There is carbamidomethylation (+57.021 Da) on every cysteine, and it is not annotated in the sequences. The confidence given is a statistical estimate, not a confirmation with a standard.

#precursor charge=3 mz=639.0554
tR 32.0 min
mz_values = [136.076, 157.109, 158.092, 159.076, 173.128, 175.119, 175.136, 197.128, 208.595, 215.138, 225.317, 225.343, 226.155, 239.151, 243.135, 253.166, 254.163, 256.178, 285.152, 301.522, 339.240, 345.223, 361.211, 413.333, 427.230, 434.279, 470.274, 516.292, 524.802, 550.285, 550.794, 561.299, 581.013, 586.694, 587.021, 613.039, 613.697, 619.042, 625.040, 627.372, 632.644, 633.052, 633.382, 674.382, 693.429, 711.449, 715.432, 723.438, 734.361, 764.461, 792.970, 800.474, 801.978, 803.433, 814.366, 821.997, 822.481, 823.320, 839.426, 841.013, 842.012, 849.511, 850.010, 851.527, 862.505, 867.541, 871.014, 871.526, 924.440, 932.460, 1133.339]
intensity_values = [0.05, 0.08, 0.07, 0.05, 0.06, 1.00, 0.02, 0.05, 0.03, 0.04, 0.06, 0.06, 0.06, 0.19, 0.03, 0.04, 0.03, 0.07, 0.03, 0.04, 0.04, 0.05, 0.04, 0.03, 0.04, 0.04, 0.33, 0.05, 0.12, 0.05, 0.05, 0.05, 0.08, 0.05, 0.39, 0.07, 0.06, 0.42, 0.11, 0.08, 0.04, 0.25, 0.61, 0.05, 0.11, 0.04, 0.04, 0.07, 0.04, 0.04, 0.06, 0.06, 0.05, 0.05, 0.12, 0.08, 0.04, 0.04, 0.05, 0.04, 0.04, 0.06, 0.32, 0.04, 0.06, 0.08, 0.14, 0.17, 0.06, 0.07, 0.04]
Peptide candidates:
1. VRVDIHTARPGIVIGRR (prob. 0.90)
Mods: none
Monoisotopic mass: 1914.1388 Da
Mass error: +2.9 ppm
Matched intensity: 46%
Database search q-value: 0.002
Protein's organism: Streptomyces peucetius
Observed mass: 1914.144 Da
Residues whose order the peaks leave open: V1-R2, V3-D4, I5-R9, P10-I14
Explained peaks:
y1-18	157.109
y1-17	158.092
y1	175.119
b2-17	239.151
int(RP)	254.163
b2	256.178
y8(2+)	434.279
b4	470.274
b9-17(2+)	516.292
b9(2+)	524.802
p-18(3+)	633.052
p-17(3+)	633.382
y13(2+)	723.438
b14(2+)	764.461
b15(2+)	792.970
b16-17(2+)	862.505
y8	867.541
b16(2+)	871.014

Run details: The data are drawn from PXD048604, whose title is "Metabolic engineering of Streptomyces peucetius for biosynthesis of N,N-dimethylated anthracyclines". Derived from Streptomyces peucetius subsp. caesius. Peptides were produced with trypsin as the protease. Instrument used: Q Exactive HF. Fragmentation used: HCD.